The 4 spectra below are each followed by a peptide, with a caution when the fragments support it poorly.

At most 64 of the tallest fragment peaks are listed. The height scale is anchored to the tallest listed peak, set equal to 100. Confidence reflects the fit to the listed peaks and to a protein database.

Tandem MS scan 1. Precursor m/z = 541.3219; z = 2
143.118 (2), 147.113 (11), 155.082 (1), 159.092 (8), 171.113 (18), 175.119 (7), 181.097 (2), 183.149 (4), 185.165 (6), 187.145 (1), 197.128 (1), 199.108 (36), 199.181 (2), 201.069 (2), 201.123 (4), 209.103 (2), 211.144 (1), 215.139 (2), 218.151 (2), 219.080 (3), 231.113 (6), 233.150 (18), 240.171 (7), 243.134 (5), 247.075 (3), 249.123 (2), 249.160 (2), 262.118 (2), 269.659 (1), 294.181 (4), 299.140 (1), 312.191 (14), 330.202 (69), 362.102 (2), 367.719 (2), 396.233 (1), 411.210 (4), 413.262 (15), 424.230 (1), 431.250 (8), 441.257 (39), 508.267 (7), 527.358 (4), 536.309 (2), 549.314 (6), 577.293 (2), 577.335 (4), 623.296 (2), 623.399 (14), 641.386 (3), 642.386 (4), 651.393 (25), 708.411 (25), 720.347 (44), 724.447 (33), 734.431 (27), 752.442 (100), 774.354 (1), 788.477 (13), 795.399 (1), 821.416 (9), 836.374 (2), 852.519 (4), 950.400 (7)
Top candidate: RNAVPITPTL, 99%
Fragment annotation:
143.118 2 internal-AV-CO
147.113 11 unknown
155.082 1 unknown
159.092 8 unknown
171.113 18 internal-AV
175.119 7 unknown
181.097 2 internal-TP-H2O
183.149 4 internal-PI-CO
185.165 6 unknown
187.145 1 unknown
197.128 1 internal-VP
199.108 36 internal-TP
199.181 2 unknown
201.069 2 unknown
201.123 4 unknown
209.103 2 unknown
211.144 1 internal-PI
215.139 2 y_2-H2O+
218.151 2 unknown
219.080 3 unknown
231.113 6 unknown
233.150 18 y_2+
240.171 7 unknown
243.134 5 unknown
247.075 3 unknown
249.123 2 unknown
249.160 2 unknown
262.118 2 unknown
269.659 1 b_5++
294.181 4 unknown
299.140 1 unknown
312.191 14 y_3-H2O+
330.202 69 y_3+
362.102 2 unknown
367.719 2 b_7-H2O++
396.233 1 unknown
411.210 4 unknown
413.262 15 a_4+
424.230 1 b_4-NH3+
431.250 8 y_4+
441.257 39 b_4+
508.267 7 unknown
527.358 4 unknown
536.309 2 unknown
549.314 6 unknown
577.293 2 unknown
577.335 4 unknown
623.296 2 unknown
623.399 14 a_6+
641.386 3 y_6+
642.386 4 unknown
651.393 25 b_6+
708.411 25 unknown
720.347 44 unknown
724.447 33 a_7+
734.431 27 b_7-H2O+
752.442 100 b_7+
774.354 1 unknown
788.477 13 unknown
795.399 1 unknown
821.416 9 unknown
836.374 2 unknown
852.519 4 unknown
950.400 7 unknown

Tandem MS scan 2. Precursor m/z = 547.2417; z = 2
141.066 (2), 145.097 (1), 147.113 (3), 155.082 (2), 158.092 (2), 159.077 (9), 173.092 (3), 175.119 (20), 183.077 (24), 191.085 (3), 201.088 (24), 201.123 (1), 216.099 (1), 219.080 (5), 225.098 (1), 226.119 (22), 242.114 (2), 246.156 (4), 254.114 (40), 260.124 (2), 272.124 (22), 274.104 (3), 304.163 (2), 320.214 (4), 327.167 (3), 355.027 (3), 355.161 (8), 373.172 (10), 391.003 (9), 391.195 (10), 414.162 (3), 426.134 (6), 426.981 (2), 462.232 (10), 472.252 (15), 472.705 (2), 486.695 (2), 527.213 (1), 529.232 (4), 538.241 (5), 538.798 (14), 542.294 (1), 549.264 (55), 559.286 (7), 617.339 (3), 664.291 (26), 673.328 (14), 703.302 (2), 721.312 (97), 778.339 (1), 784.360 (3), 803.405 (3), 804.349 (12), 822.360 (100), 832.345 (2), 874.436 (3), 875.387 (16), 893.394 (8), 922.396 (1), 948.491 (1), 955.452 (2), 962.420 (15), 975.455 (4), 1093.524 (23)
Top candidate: GVSEDGSASER, 75%; else GVSEGDSASER, 25%
Fragment annotation, taking the likeliest candidate:
141.066 2 unknown
145.097 1 unknown
147.113 3 unknown
155.082 2 unknown
158.092 2 y_1-NH3+
159.077 9 unknown
173.092 3 unknown
175.119 20 y_1+
183.077 24 unknown
191.085 3 unknown
201.088 24 unknown
201.123 1 unknown
216.099 1 internal-GSA
219.080 5 unknown
225.098 1 unknown
226.119 22 b_3-H2O+
242.114 2 unknown
246.156 4 unknown
254.114 40 unknown
260.124 2 unknown
272.124 22 unknown
274.104 3 unknown
304.163 2 y_2+
320.214 4 unknown
327.167 3 unknown
355.027 3 unknown
355.161 8 b_4-H2O+
373.172 10 b_4+
391.003 9 unknown
391.195 10 y_3+
414.162 3 unknown
426.134 6 unknown
426.981 2 unknown
462.232 10 y_4+
472.252 15 unknown
472.705 2 unknown
486.695 2 unknown
527.213 1 b_6-H2O+
529.232 4 unknown
538.241 5 parent-H2O++
538.798 14 unknown
542.294 1 unknown
549.264 55 y_5+
559.286 7 unknown
617.339 3 unknown
664.291 26 unknown
673.328 14 unknown
703.302 2 unknown
721.312 97 y_7+
778.339 1 unknown
784.360 3 unknown
803.405 3 unknown
804.349 12 unknown
822.360 100 unknown
832.345 2 y_8-H2O+
874.436 3 unknown
875.387 16 unknown
893.394 8 unknown
922.396 1 unknown
948.491 1 unknown
955.452 2 unknown
962.420 15 unknown
975.455 4 unknown
1093.524 23 unknown

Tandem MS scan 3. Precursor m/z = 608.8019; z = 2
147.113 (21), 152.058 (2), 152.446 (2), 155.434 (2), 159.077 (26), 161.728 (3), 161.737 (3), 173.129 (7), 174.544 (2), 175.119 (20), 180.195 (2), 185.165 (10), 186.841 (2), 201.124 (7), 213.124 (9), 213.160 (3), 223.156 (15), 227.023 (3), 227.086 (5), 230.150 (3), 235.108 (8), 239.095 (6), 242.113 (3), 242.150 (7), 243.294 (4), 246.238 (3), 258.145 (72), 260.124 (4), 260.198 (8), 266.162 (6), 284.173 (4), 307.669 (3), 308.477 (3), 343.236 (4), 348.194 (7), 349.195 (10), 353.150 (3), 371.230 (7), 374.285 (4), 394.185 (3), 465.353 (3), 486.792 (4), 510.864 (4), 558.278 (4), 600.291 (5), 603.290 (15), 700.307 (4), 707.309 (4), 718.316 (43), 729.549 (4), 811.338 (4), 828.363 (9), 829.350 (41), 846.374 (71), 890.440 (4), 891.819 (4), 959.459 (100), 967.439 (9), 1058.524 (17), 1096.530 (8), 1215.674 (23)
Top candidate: TGVIQDTW[Dioxidation]HK, 90%
Fragment annotation:
147.113 21 y_1+
152.058 2 unknown
152.446 2 unknown
155.434 2 unknown
159.077 26 b_2+
161.728 3 unknown
161.737 3 unknown
173.129 7 unknown
174.544 2 unknown
175.119 20 unknown
180.195 2 unknown
185.165 10 internal-VI-CO
186.841 2 unknown
201.124 7 unknown
213.124 9 unknown
213.160 3 internal-VI
223.156 15 unknown
227.023 3 unknown
227.086 5 unknown
230.150 3 a_3+
235.108 8 unknown
239.095 6 unknown
242.113 3 unknown
242.150 7 internal-IQ
243.294 4 unknown
246.238 3 unknown
258.145 72 b_3+
260.124 4 unknown
260.198 8 unknown
266.162 6 y_2-H2O+
284.173 4 y_2+
307.669 3 unknown
308.477 3 unknown
343.236 4 a_4+
348.194 7 unknown
349.195 10 unknown
353.150 3 unknown
371.230 7 b_4+
374.285 4 unknown
394.185 3 unknown
465.353 3 unknown
486.792 4 unknown
510.864 4 unknown
558.278 4 y_9++
600.291 5 parent-NH3++
603.290 15 y_4+
700.307 4 y_5-H2O+
707.309 4 unknown
718.316 43 y_5+
729.549 4 unknown
811.338 4 unknown
828.363 9 y_6-H2O+
829.350 41 y_6-NH3+
846.374 71 y_6+
890.440 4 unknown
891.819 4 unknown
959.459 100 y_7+
967.439 9 unknown
1058.524 17 y_8+
1096.530 8 unknown
1215.674 23 unknown

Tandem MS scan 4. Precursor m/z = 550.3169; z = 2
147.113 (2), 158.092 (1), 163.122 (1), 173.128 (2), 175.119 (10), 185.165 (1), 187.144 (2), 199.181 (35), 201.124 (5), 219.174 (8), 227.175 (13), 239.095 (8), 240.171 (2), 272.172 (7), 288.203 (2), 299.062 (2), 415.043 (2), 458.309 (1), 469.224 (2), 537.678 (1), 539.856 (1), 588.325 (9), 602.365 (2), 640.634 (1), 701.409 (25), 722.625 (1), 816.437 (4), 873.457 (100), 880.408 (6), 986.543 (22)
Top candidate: LLGDINWLR, 99%
Fragment annotation:
147.113 2 unknown
158.092 1 y_1-NH3+
163.122 1 unknown
173.128 2 unknown
175.119 10 y_1+
185.165 1 unknown
187.144 2 unknown
199.181 35 a_2+
201.124 5 unknown
219.174 8 unknown
227.175 13 b_2+
239.095 8 unknown
240.171 2 unknown
272.172 7 unknown
288.203 2 y_2+
299.062 2 unknown
415.043 2 unknown
458.309 1 unknown
469.224 2 unknown
537.678 1 unknown
539.856 1 unknown
588.325 9 y_4+
602.365 2 unknown
640.634 1 unknown
701.409 25 y_5+
722.625 1 unknown
816.437 4 y_6+
873.457 100 y_7+
880.408 6 unknown
986.543 22 y_8+

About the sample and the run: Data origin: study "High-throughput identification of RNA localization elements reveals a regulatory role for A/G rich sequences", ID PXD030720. The sample derives from Mus musculus. Cleaved with trypsin. Which instrument? Q Exactive HF. The software merged each recognised isotope cluster into one peak at charge 1.